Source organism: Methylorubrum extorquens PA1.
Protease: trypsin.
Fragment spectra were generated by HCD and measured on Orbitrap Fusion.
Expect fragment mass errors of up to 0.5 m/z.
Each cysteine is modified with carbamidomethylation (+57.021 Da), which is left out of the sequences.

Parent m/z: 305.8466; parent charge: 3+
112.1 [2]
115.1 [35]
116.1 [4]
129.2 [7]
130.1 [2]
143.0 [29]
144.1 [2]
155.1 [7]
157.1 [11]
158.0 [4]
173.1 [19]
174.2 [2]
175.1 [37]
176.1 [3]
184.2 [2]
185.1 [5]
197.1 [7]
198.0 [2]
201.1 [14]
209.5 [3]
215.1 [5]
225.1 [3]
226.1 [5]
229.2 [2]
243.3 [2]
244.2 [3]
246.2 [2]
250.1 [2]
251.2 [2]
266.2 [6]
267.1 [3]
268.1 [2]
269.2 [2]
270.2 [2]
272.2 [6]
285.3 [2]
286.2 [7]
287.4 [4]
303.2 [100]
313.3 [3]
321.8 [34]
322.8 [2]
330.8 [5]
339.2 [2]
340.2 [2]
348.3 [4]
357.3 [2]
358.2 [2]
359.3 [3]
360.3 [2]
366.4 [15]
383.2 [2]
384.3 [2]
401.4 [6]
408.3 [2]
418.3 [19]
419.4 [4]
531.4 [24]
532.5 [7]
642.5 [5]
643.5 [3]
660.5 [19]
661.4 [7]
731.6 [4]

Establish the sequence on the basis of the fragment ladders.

The precursor's neutral mass is 914.518 Da, given m/z 305.8466 and charge 3+.

For the y series, read from the C-terminus and start from water plus a proton (19.018):
y1 175.1: +156.1 = R
y2 303.2: +128.1 = K/Q
y3 418.3: +115.1 = D
y4 531.4: +113.1 = L/I
y5 660.5: +129.1 = E
Difference between MH+ and the last y ion: 255.0 = perhaps R + V (order unknown)

Combined: [gap 255.0]ELD(K/Q)R. These steps give only the mass of each gap. Each L may be isoleucine.

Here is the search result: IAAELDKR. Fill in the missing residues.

IAA weighs 255.158, for the gap of 255.0.
Calculated mass 914.519 Da; observed 914.518 Da.

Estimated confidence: secure
Annotated peaks: 175.1 y1 +R; 303.2 y2 +K; 418.3 y3 +D; 531.4 y4 +L; 266.2 y4++; 660.5 y5 +E; 330.8 y5++; 366.4 y6++ +A; 185.1 b2 +IA; 321.8 y5-H2O++; 157.1 a2 or y1-H2O; 419.4 y3 iso1; 532.5 y4 iso1; 661.4 y5 iso1